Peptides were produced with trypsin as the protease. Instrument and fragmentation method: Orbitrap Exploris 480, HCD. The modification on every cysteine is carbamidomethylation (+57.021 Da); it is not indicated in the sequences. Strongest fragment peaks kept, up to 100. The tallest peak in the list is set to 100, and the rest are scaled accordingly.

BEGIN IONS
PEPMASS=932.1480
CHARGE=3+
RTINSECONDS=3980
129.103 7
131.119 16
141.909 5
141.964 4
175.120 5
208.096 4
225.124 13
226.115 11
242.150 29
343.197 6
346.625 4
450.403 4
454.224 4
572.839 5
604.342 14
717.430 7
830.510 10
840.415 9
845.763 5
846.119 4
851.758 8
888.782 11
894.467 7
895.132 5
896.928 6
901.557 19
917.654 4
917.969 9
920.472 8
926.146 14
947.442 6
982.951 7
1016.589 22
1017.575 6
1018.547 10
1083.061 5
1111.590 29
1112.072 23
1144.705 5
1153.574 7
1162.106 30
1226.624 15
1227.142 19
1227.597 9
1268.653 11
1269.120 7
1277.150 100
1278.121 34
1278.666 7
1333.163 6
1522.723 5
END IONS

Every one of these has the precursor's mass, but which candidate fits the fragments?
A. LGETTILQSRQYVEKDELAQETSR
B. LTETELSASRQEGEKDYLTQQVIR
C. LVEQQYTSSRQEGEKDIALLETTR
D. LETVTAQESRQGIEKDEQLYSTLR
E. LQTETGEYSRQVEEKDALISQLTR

E - LQTETGEYSRQVEEKDALISQLTR. Matched b and y ion counts: 1 for A, 1 for B, 1 for C, 1 for D and 17 for E.

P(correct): 99%
Peaks accounted for: 175.120: y1, 225.124: b2-NH3, 242.150: b2, 343.197: b3, 454.224: b4-H2O, 572.839: y10++, 604.342: y5, 717.430: y6, 830.510: y7, 901.557: y8, 926.146: precursor-H2O+++, 947.442: b16++, 982.951: b17++, 1016.589: y9, 1018.547: y17++, 1083.061: y18++, 1111.590: y19++, 1153.574: y20-NH3++, 1162.106: y20++, 1226.624: y21++, 1268.653: y22-NH3++, 1277.150: y22++